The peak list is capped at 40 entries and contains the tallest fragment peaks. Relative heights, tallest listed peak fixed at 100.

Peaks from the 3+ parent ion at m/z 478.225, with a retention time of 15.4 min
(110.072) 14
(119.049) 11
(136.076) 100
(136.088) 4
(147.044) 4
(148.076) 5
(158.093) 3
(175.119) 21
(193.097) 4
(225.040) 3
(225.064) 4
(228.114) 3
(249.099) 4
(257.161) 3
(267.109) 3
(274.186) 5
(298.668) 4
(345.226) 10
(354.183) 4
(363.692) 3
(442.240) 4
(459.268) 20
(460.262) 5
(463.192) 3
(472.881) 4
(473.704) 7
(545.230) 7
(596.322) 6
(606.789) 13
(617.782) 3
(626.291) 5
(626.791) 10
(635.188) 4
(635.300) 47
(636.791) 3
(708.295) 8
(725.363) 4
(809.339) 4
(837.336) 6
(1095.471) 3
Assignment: YGSERDEHNAVR
P(correct): 0.99
Mods: none
Monoisotopic mass: 1431.6491 Da
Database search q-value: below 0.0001
Neutral mass: 1431.653 Da
Order not fixed by the main ion series: S3-D6
Assignments:
(110.072) 14 <immonium H>
(119.049) 11 <n/a>
(136.076) 100 <immonium Y>
(136.088) 4 <n/a>
(147.044) 4 <n/a>
(148.076) 5 <n/a>
(158.093) 3 <y1-NH3>
(175.119) 21 <y1>
(193.097) 4 <a2>
(225.040) 3 <n/a>
(225.064) 4 <n/a>
(228.114) 3 <n/a>
(249.099) 4 <internal-EH-H2O>
(257.161) 3 <y2-NH3>
(267.109) 3 <internal-EH>
(274.186) 5 <y2>
(298.668) 4 <y5(2+)>
(345.226) 10 <y3>
(354.183) 4 <y6-H2O(2+)>
(363.692) 3 <n/a>
(442.240) 4 <y4-NH3>
(459.268) 20 <y4>
(460.262) 5 <n/a>
(463.192) 3 <n/a>
(472.881) 4 <n/a>
(473.704) 7 <n/a>
(545.230) 7 <n/a>
(596.322) 6 <y5>
(606.789) 13 <y10(2+)>
(617.782) 3 <n/a>
(626.291) 5 <y11-H2O(2+)>
(626.791) 10 <y11-NH3(2+)>
(635.188) 4 <n/a>
(635.300) 47 <y11(2+)>
(636.791) 3 <n/a>
(708.295) 8 <b6>
(725.363) 4 <y6>
(809.339) 4 <a7>
(837.336) 6 <b7>
(1095.471) 3 <n/a>

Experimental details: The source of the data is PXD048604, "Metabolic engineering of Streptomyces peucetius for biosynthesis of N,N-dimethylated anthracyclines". Source species: Streptomyces peucetius subsp. caesius. Digested with trypsin. Note that the data were acquired on Q Exactive HF with HCD fragmentation.